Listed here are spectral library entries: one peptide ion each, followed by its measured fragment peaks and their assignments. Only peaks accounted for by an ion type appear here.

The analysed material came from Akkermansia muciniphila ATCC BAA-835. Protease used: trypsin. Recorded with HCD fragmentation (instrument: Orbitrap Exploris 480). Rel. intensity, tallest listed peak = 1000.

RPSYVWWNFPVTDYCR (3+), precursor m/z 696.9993
120.081 449 = Imm-F
136.076 73 = Imm-Y
159.092 405 = Imm-W
169.134 166 = int PV-CO
175.119 60 = y1
197.128 77 = int PV
201.123 19 = int VT
217.134 26 = int FP-CO
245.127 16 = int FP
301.129 72 = int WN
373.164 20 = int WW
395.202 23 = b6²⁺
418.189 23 = y7-H2O²⁺
427.198 185 = y7²⁺
441.192 150 = y3
487.211 24 = int WWN
488.244 32 = b7²⁺
500.731 32 = y8²⁺
504.255 43 = b4
545.262 43 = b8²⁺
556.217 53 = y4
575.332 57 = a5
603.326 233 = b5
618.802 66 = b9²⁺
657.265 328 = y5
756.332 222 = y6
761.411 91 = a6
789.405 460 = b6
793.378 15 = y12²⁺
836.357 37 = y7-NH3
853.388 1000 = y7
975.478 122 = b7
1000.456 125 = y8
1061.536 64 = a8
1072.507 21 = b8-NH3
1089.529 322 = b8
1097.468 38 = y9-NH3
1114.500 108 = y9
1208.604 113 = a9
1219.556 23 = b9-NH3
1236.593 74 = b9
1283.540 19 = y10-NH3
Conf.: 0.99

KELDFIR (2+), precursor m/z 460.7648
101.107 49 = a1
102.055 38 = Imm-E
112.086 18 = Imm-R-NH3
120.081 53 = Imm-F
158.091 30 = y1-NH3
175.119 201 = y1
240.134 109 = b2-H2O
241.117 70 = b2-NH3
258.146 35 = b2
271.174 29 = y2-NH3
288.202 21 = y2
353.217 16 = b3-H2O
371.227 22 = b3
376.184 33 = int LDF
435.271 283 = y3
451.754 22 = parent-H2O²⁺
452.251 262 = parent-NH3²⁺
469.226 20 = b4-NH3
486.250 26 = b4
533.277 39 = y4-NH3
550.297 221 = y4
633.320 22 = b5
663.383 691 = y5
774.415 77 = y6-H2O
775.408 29 = y6-NH3
792.425 1000 = y6
Conf.: 0.99

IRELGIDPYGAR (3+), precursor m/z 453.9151
102.055 19 = Imm-E
112.087 17 = Imm-R-NH3
136.076 142 = Imm-Y
143.117 57 = int LG-CO
158.093 30 = y1-NH3
171.113 45 = int LG
175.119 117 = y1
185.092 68 = int DP-CO
213.087 37 = int DP
229.120 31 = int ID
233.128 93 = int PY-CO
233.624 15 = y4²⁺
246.156 20 = y2
253.166 41 = b2-NH3
261.123 25 = int PY
270.192 29 = b2
282.150 478 = y5²⁺
303.177 335 = y3
318.143 18 = int PYG
339.663 50 = y6²⁺
371.242 24 = a3
382.211 19 = b3-NH3
389.183 18 = int PYGA
399.232 87 = b3
449.216 34 = y4-NH3
466.241 508 = y4
484.325 37 = a4
512.319 104 = b4
541.345 59 = a5
546.263 54 = y5-NH3
552.316 14 = b5-NH3
563.294 1000 = y5
569.341 833 = b5
654.430 213 = a6
678.320 117 = y6
682.425 248 = b6
797.452 451 = b7
894.502 22 = b8
Conf.: 0.90